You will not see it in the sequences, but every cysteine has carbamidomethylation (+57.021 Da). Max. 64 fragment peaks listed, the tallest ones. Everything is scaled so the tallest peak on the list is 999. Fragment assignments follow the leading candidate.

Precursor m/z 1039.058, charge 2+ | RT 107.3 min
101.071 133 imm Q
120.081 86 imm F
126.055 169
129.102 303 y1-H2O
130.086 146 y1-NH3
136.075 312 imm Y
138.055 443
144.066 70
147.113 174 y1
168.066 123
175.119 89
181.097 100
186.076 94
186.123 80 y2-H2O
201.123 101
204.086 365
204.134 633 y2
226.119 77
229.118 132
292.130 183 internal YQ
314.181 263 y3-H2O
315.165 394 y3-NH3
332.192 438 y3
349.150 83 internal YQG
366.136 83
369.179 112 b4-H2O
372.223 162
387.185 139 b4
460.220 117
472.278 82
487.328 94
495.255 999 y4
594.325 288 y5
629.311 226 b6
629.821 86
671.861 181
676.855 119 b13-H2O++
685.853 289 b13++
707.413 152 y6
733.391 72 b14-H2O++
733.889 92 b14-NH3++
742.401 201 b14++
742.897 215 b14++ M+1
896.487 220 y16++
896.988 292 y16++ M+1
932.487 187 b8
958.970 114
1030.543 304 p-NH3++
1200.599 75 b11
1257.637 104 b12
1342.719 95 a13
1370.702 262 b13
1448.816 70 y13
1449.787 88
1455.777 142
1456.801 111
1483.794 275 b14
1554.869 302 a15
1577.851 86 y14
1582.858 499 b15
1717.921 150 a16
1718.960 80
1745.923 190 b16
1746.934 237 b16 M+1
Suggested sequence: IGDTIEFRGPNGLLVYQGK
Probability: 99%
Other contenders: none close
Intensity explained: 75%
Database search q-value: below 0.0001
Protein's organism: Mus musculus
Measured neutral mass: 2076.101 Da
Order taken from the database: I1-D3, F7-R8, G9-N11

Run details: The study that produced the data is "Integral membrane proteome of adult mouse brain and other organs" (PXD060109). Taxon: Mus musculus. Recorded for this sample: genotype: wild type; material: intestine; extract: integral membrane fraction (carbonate-extracted); time: adult. Cleavage enzyme: trypsin.